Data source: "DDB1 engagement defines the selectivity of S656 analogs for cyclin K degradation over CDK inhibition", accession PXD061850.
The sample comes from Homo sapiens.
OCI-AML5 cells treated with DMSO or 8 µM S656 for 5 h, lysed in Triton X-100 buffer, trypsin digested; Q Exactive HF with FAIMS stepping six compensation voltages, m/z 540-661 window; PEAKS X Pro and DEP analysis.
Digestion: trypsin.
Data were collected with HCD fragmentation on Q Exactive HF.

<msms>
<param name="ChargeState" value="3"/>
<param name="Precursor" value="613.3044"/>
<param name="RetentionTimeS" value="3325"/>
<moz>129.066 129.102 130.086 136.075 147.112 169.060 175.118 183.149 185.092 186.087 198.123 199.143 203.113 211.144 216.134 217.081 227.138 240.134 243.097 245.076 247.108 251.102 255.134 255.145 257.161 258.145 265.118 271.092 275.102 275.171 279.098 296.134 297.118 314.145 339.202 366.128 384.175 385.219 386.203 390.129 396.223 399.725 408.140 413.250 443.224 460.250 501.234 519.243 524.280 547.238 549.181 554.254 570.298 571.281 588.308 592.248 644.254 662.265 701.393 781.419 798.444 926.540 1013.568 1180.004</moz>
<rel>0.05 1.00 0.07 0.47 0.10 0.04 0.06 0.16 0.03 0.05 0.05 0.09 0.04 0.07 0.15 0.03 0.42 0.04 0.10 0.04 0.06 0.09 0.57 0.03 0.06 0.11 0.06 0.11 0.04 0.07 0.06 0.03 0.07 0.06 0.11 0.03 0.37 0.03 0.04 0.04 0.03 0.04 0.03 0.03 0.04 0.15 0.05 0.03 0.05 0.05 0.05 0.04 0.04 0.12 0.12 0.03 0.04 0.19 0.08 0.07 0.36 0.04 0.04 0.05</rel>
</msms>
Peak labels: 147.11 -> y1, 275.17 -> y2, 460.25 -> y4, 588.31 -> y5, 701.39 -> y6, 798.44 -> y7, 399.73 -> y7^2, 926.54 -> y8, 1013.57 -> y9, 255.13 -> b2, 384.18 -> b3, 547.24 -> b4, 662.27 -> b5, 129.10 -> y1-H2O, 130.09 -> y1-NH3, 257.16 -> y2-H2O, 258.15 -> y2-NH3, 385.22 -> y3-H2O, 386.20 -> y3-NH3, 443.22 -> y4-NH3, 571.28 -> y5-NH3, 781.42 -> y7-NH3, 644.25 -> b5-H2O, 227.14 -> a2, 519.24 -> a4, 183.15 -> int(PI-CO), 186.09 -> int(QG), 198.12 -> int(SK-H2O), 211.14 -> int(PI), 216.13 -> int(SK), 217.08 -> int(DE-CO), 245.08 -> int(DE), 251.10 -> int(YS), 279.10 -> int(YD), 314.15 -> int(QGQ), 339.20 -> int(PIQ), 366.13 -> int(DYS), 390.13 -> int(DEY-H2O), 396.22 -> int(PIQG), 408.14 -> int(DEY), 524.28 -> int(PIQGQ), 136.08 -> imm Y
Top candidate: (+26)-IDEYDYSKPIQGQQK, probability 0.90
Mass error: +1.1 ppm | Explained intensity: 84% | From protein: Succinate dehydrogenase [ubiquinone] flavoprotein subunit, mitochondrial (SDHA, P31040) | Residues: 601-615 | Organism: Homo sapiens | Measured neutral mass: 1836.891 Da | Order taken from the database: I1-D2, G12-Q13